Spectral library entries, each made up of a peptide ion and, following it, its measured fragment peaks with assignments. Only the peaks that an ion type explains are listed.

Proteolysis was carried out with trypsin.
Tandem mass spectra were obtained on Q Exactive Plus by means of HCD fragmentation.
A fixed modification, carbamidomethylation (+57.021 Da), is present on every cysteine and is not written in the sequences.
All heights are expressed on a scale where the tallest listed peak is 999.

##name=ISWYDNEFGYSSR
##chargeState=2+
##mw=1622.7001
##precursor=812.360
120.080 [69] F immonium
136.076 [209] Y immonium
159.092 [999] W immonium
173.128 [69] a2
175.119 [119] y1
201.123 [54] b2
262.150 [45] y2
349.183 [112] y3
369.192 [128] b3-H2O
512.252 [37] y4
569.268 [218] y5
716.336 [234] y6
845.371 [71] y7
959.425 [237] y8
1057.425 [27] y9-NH3
1074.450 [348] y9
1220.488 [31] y10-NH3
1237.511 [291] y10
//
How sure: confident